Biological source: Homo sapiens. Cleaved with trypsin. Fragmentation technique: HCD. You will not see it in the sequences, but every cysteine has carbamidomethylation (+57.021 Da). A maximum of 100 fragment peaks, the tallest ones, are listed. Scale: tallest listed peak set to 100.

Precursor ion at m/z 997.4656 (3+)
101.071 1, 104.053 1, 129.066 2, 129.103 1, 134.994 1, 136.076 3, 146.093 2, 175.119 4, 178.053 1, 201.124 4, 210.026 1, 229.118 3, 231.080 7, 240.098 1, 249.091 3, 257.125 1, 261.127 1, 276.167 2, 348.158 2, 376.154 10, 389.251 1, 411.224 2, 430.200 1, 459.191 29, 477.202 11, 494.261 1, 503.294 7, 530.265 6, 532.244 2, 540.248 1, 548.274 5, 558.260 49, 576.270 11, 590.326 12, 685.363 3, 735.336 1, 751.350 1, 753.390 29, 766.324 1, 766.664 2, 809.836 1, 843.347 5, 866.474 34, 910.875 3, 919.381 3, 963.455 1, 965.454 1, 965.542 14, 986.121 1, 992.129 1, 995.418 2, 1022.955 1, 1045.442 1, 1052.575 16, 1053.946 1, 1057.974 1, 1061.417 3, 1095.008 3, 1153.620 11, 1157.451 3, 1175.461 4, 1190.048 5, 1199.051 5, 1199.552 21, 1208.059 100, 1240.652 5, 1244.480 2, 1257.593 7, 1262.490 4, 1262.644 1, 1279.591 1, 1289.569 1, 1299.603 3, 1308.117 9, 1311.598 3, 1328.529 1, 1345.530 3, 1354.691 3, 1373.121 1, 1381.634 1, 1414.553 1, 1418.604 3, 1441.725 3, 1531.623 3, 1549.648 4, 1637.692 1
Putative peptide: DLM[Oxidation]TVPESRDEEMSNSTSVIYSNLTR
Confidence in the match: 0.99
PTMs: oxidation on M3
Theoretical neutral mass: 2989.3645 Da
Intensity explained: 85%
Protein's organism: Homo sapiens
Residues the ladder does not order: D1-L2, P6-E7, S8-E11
Identified fragments: y1 +R (175.119), y2 +T (276.167), y3 +L (389.251), y4 +N (503.294), y5 +S (590.326), y6 +Y (753.390), y7 +I (866.474), y8 +V (965.542), y9 +S (1052.575), y10 +T (1153.620), y11 +S (1240.652), y12 +N (1354.691), y13 +S (1441.725), y19²⁺ (1095.008), y21²⁺ +PE (1208.059), y22²⁺ +V (1257.593), y23²⁺ +T (1308.117), y24²⁺ +M[Oxidation] (1381.634), b2 +DL (229.118), b3 +M[Oxidation] (376.154), b4 +T (477.202), b5 +V (576.270), b11 (1289.569), b12 +E (1418.604), b13 +M (1549.648), b16²⁺ +SNS (919.381), y21-H2O²⁺ (1199.051), y21-NH3²⁺ (1199.552), y23-NH3²⁺ (1299.603), y24-NH3²⁺ (1373.121), b4-H2O (459.191), b5-H2O (558.260), b13-H2O²⁺ (766.324), b14-H2O²⁺ (809.836), b16-NH3²⁺ (910.875), b19-H2O²⁺ (1053.946), a2 (201.124), a3 (348.158), a5 (548.274), int(M[Oxidation]T-H2O) (231.080), int(M[Oxidation]T) (249.091), int(LM[Oxidation]) (261.127), immonium M (104.053), immonium Y (136.076)